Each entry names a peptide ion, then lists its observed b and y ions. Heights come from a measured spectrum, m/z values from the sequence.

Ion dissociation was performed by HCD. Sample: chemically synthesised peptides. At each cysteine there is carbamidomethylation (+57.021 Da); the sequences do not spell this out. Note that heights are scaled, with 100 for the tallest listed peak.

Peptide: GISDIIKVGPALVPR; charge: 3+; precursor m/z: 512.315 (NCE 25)
1. {682.917, 100} <y13²⁺>
2. {525.345, 25} <y10²⁺>
3. {639.401, 18} <y12²⁺>
4. {581.887, 13} <y11²⁺>
5. {171.113, 12} <b2>
6. {709.436, 10} <y7>
7. {808.504, 9} <y8>
8. {468.803, 8} <y9²⁺>
9. {652.414, 5} <y6>
10. {326.711, 4} <y6²⁺>
11. {373.172, 4} <b4>
12. {258.145, 3} <b3>
13. {272.172, 3} <y2>
14. {484.324, 3} <y4>
15. {486.256, 3} <b5>
16. {371.240, 2} <y3>
17. {936.599, 2} <y9>
18. {555.361, 2} <y5>
19. {883.525, 2} <b9>
20. {355.221, 1} <y7²⁺>
21. {599.340, 1} <b6>
22. {826.503, 1} <b8>
23. {1049.683, 1} <y10>
24. {404.756, 1} <y8²⁺>

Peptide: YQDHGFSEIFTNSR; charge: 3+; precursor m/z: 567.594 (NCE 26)
1. {624.310, 100} <y5>
2. {477.238, 65} <y8²⁺>
3. {477.242, 65} <y4>
4. {964.380, 51} <b8>
5. {1077.464, 19} <b9>
6. {737.394, 17} <y6>
7. {376.194, 17} <y3>
8. {312.659, 17} <y5²⁺>
9. {482.693, 16} <b8²⁺>
10. {748.305, 6} <b6>
11. {539.235, 6} <b9²⁺>
12. {835.337, 5} <b7>
13. {705.326, 4} <y12²⁺>
14. {369.201, 4} <y6²⁺>
15. {262.151, 3} <y2>
16. {292.129, 2} <b2>
17. {239.124, 2} <y4²⁺>
18. {866.437, 2} <y7>
19. {544.215, 2} <b4>
20. {418.172, 2} <b7²⁺>
21. {175.119, 2} <y1>
22. {953.469, 2} <y8>
23. {601.237, 2} <b5>
24. {1224.532, 1} <b10>
25. {720.315, 1} <b12²⁺>
26. {663.293, 1} <b11²⁺>
27. {612.770, 1} <b10²⁺>
28. {769.355, 1} <y13²⁺>
29. {647.812, 1} <y11²⁺>
30. {374.656, 1} <b6²⁺>
31. {407.156, 1} <b3>

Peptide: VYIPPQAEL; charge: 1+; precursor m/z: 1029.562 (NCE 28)
1. {654.346, 100} <y6>
2. {557.293, 5} <y5>
3. {767.430, 5} <y7>
4. {263.139, 3} <b2>
5. {769.424, 2} <b7>
6. {898.467, 1} <b8>
7. {473.276, 1} <b4>
8. {698.387, 1} <b6>
9. {376.223, 1} <b3>
10. {460.240, 1} <y4>
11. {570.329, 1} <b5>

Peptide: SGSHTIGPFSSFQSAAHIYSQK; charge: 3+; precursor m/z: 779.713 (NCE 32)
1. {1004.516, 100} <y9>
2. {470.199, 62} <b5>
3. {147.113, 55} <y1>
4. {640.305, 54} <b7>
5. {846.447, 45} <y7>
6. {583.283, 44} <b6>
7. {525.267, 43} <y4>
8. {917.484, 38} <y8>
9. {775.410, 37} <y6>
10. {638.351, 28} <y5>
11. {1058.490, 27} <b11>
12. {362.203, 27} <y3>
13. {877.928, 27} <y16²⁺>
14. {884.426, 26} <b9>
15. {1132.575, 25} <y10>
16. {850.395, 24} <b17²⁺>
17. {934.471, 23} <y17²⁺>
18. {971.458, 22} <b10>
19. {849.418, 21} <y15²⁺>
20. {906.937, 20} <b18²⁺>
21. {369.152, 17} <b4>
22. {1205.559, 16} <b12>
23. {1366.675, 15} <y12>
24. {1279.643, 15} <y11>
25. {984.994, 15} <y18²⁺>
26. {727.357, 15} <y13²⁺>
27. {683.841, 14} <y12²⁺>
28. {710.828, 11} <b14²⁺>
29. {442.717, 11} <b9²⁺>
30. {988.469, 10} <b19²⁺>
31. {275.171, 10} <y2>
32. {486.233, 10} <b10²⁺>

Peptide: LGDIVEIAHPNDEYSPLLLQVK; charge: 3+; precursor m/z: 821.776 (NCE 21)
1. {1033.052, 100} <y18²⁺>
2. {983.518, 82} <y17²⁺>
3. {286.140, 38} <b3>
4. {810.545, 32} <y7>
5. {399.224, 29} <b4>
6. {498.292, 25} <b5>
7. {405.776, 22} <y7²⁺>
8. {918.996, 22} <y16²⁺>
9. {862.454, 21} <y15²⁺>
10. {826.936, 20} <y14²⁺>
11. {1175.618, 18} <y21²⁺>
12. {758.406, 16} <y13²⁺>
13. {897.577, 15} <y8>
14. {1089.594, 14} <y19²⁺>
15. {1147.107, 14} <y20²⁺>
16. {702.344, 11} <b13²⁺>
17. {783.875, 11} <b14²⁺>
18. {627.335, 9} <b6>
19. {171.113, 9} <b2>
20. {449.292, 8} <y8²⁺>
21. {948.515, 6} <b9>
22. {740.419, 6} <b7>
23. {1060.640, 6} <y9>
24. {487.324, 5} <y4>
25. {374.240, 4} <y3>
26. {600.408, 4} <y5>
27. {1653.776, 3} <b15>
28. {989.002, 3} <b18²⁺>
29. {1515.805, 3} <y13>
30. {1403.680, 2} <b13>
31. {932.460, 2} <b17²⁺>
32. {246.181, 2} <y2>
33. {530.824, 2} <y9²⁺>
34. {1566.743, 2} <b14>
35. {713.492, 2} <y6>
36. {637.822, 2} <b12²⁺>
37. {147.113, 2} <y1>
38. {1045.544, 1} <b19²⁺>
39. {1159.611, 1} <b11>
40. {1189.683, 1} <y10>
41. {1159.107, 1} <b21²⁺>
42. {875.918, 1} <b16²⁺>
43. {580.309, 1} <b11²⁺>
44. {1304.710, 1} <y11>
45. {1109.573, 1} <b20²⁺>
46. {474.761, 1} <b9²⁺>
47. {595.345, 1} <y10²⁺>

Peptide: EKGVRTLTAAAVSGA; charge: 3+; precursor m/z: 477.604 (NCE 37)
1. {147.076, 100} <y2>
2. {234.108, 44} <y3>
3. {1098.627, 36} <b11>
4. {478.780, 33} <b9²⁺>
5. {514.298, 31} <b10²⁺>
6. {1027.589, 27} <b10>
7. {599.351, 19} <b12²⁺>
8. {956.552, 18} <b9>
9. {549.817, 18} <b11²⁺>
10. {258.145, 9} <b2>
11. {315.166, 9} <b3>
12. {207.621, 7} <b4²⁺>

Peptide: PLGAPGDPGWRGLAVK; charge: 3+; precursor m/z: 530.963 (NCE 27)
1. {492.293, 100} <y9²⁺>
2. {690.873, 44} <y14²⁺>
3. {626.844, 38} <y12²⁺>
4. {608.304, 21} <b7>
5. {339.203, 15} <b4>
6. {747.415, 12} <y15²⁺>
7. {211.144, 8} <b2>
8. {983.578, 6} <y9>
9. {268.166, 5} <b3>
10. {147.113, 4} <y1>
11. {662.362, 3} <y13²⁺>
12. {673.354, 2} <b14²⁺>
13. {722.888, 2} <b15²⁺>
14. {246.181, 1} <y2>
15. {317.218, 1} <y3>
16. {578.317, 1} <y11²⁺>
17. {637.836, 1} <b13²⁺>
18. {1155.627, 1} <y11>
19. {436.255, 1} <b5>
20. {886.526, 1} <y8>
21. {487.324, 1} <y5>
22. {549.806, 1} <y10²⁺>
23. {1252.680, 1} <y12>
24. {829.504, 1} <y7>
25. {643.425, 1} <y6>
26. {430.302, 1} <y4>

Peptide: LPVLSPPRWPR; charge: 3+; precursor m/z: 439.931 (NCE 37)
1. {504.791, 100} <y8²⁺>
2. {554.325, 91} <y9²⁺>
3. {404.732, 31} <y6²⁺>
4. {602.851, 30} <y10²⁺>
5. {448.248, 27} <y7²⁺>
6. {175.119, 16} <y1>
7. {808.458, 9} <y6>
8. {895.490, 7} <y7>
9. {211.144, 5} <b2>
10. {458.251, 5} <y3>
11. {272.172, 5} <y2>
12. {310.213, 5} <b3>
13. {711.405, 4} <y5>
14. {1008.574, 3} <y8>
15. {356.206, 2} <y5²⁺>

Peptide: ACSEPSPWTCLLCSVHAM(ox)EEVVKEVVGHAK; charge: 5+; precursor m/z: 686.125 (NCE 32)
1. {232.075, 100} <b2>
2. {804.401, 74} <y21³⁺>
3. {448.150, 66} <b4>
4. {713.363, 61} <y19³⁺>
5. {838.083, 56} <y22³⁺>
6. {675.668, 56} <y18³⁺>
7. {632.234, 54} <b6>
8. {751.057, 53} <y20³⁺>
9. {739.410, 53} <y7>
10. {839.933, 44} <y15²⁺>
11. {729.287, 32} <b7>
12. {218.150, 31} <y2>
13. {412.230, 31} <y4>
14. {147.113, 30} <y1>
15. {1012.998, 30} <y18²⁺>
16. {1069.540, 29} <y19²⁺>
17. {434.256, 27} <y8²⁺>
18. {610.367, 27} <y6>
19. {771.403, 26} <y14²⁺>
20. {319.107, 26} <b3>
21. {511.299, 24} <y5>
22. {867.505, 22} <y8>
23. {932.983, 20} <y17²⁺>
24. {932.461, 17} <y24³⁺>
25. {483.790, 17} <y9²⁺>
26. {966.573, 15} <y9>
27. {533.324, 13} <y10²⁺>
28. {355.209, 12} <y3>
29. {560.291, 11} <y15³⁺>
30. {735.885, 9} <y13²⁺>
31. {622.324, 9} <y17³⁺>
32. {597.846, 8} <y11²⁺>
33. {593.314, 6} <y16³⁺>
34. {662.367, 6} <y12²⁺>
35. {119.074, 3} <y3³⁺>

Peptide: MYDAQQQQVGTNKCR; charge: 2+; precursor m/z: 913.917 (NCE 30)
1. {735.357, 100} <y6>
2. {709.352, 58} <y12²⁺>
3. {962.484, 55} <y8>
4. {834.425, 55} <y7>
5. {1090.542, 53} <y9>
6. {1218.601, 49} <y10>
7. {766.865, 44} <y13²⁺>
8. {410.138, 38} <b3>
9. {609.234, 25} <b5>
10. {295.111, 20} <b2>
11. {737.292, 19} <b6>
12. {577.287, 19} <y4>
13. {1346.659, 17} <y11>
14. {335.150, 10} <y2>
15. {481.175, 9} <b4>
16. {673.833, 9} <y11²⁺>
17. {175.119, 9} <y1>
18. {848.397, 8} <y14²⁺>
19. {1417.696, 8} <y12>
20. {678.335, 8} <y5>
21. {865.351, 8} <b7>
22. {463.245, 7} <y3>

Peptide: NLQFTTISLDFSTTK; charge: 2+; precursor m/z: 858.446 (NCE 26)
1. {1360.699, 100} <y12>
2. {1213.631, 92} <y11>
3. {898.452, 83} <y8>
4. {356.193, 62} <b3>
5. {1112.583, 48} <y10>
6. {1011.536, 40} <y9>
7. {228.134, 30} <b2>
8. {1488.758, 22} <y13>
9. {811.420, 22} <y7>
10. {698.336, 16} <y6>
11. {503.261, 15} <b4>
12. {744.883, 15} <y13²⁺>
13. {583.309, 14} <y5>
14. {436.240, 12} <y4>
15. {818.441, 11} <b7>